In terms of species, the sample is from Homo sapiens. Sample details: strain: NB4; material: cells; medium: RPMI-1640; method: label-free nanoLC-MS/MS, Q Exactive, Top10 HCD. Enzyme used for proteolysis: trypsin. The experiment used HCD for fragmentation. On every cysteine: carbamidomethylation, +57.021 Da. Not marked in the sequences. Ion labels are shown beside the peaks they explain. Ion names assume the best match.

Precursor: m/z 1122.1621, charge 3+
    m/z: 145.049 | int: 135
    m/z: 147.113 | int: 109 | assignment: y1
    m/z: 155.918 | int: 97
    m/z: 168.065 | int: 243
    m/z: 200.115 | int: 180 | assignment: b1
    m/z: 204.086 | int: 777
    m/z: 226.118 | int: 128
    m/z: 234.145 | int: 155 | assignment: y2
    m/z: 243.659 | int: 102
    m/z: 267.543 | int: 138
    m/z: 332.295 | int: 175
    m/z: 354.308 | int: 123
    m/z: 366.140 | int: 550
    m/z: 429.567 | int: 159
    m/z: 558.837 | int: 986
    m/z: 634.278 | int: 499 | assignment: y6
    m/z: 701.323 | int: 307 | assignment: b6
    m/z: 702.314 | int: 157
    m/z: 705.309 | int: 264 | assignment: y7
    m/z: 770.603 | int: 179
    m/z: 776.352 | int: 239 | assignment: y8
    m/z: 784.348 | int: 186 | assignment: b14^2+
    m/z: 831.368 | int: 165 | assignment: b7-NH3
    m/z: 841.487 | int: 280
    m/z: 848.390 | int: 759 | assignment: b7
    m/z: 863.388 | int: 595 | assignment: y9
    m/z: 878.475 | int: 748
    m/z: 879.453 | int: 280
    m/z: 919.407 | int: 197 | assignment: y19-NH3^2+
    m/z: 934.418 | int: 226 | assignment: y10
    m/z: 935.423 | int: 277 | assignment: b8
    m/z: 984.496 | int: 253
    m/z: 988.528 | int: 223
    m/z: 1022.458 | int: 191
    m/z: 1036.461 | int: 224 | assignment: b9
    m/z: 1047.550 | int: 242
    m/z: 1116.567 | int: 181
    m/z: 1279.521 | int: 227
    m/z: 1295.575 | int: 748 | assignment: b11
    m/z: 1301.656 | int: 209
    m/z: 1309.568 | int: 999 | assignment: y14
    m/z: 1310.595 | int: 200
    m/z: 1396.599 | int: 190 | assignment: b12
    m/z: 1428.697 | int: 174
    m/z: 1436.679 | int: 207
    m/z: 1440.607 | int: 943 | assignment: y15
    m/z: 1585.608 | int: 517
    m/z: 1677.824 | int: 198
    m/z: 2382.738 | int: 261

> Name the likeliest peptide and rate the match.
(+43.01)-RGSDELFSTCVTNGPFIMSSNSASAANGNDSK - very strong, 99%

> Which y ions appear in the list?
y1, y2, y6, y7, y8, y9, y10, y14 and y15.

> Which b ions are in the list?
b1, b6, b7, b8, b9, b11, b12 and b14.